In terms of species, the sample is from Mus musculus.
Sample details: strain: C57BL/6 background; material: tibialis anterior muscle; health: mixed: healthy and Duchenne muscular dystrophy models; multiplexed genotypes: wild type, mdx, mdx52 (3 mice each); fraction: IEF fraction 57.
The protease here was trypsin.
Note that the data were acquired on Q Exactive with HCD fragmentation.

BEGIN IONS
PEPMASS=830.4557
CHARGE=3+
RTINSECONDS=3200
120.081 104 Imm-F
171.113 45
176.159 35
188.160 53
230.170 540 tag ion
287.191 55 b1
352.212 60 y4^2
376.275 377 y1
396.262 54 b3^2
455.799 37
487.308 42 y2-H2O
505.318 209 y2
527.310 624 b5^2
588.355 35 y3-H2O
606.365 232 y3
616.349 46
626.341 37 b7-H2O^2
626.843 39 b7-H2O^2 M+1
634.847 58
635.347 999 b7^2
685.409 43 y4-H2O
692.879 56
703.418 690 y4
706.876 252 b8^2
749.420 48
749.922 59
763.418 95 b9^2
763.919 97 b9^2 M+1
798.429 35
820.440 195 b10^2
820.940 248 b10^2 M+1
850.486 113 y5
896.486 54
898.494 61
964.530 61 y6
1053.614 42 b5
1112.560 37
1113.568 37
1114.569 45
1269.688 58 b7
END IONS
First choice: [TMT6plex]-GFK[TMT6plex]FDTDE[Methyl]LNFPTEK[TMT6plex]
How sure: probable
Alternative assignments: nothing close
PTMs: a TMT 6/10/11-plex tag on the N-terminus, a TMT 6/10/11-plex tag on K3, methylation on E8 and a TMT 6/10/11-plex tag on K15 | Calculated monoisotopic mass: 2488.3458 Da | Share of listed intensity explained: 88% | Bond coverage: 11 of 14 | Source protein: Sodium/potassium-transporting ATPase subunit alpha-2 (Atp1a2, Q6PIE5) | Residues: 565-579 | Measured neutral mass: 2488.345 Da | Residues the ladder does not order: F2-K3, F4-D5, T6-D7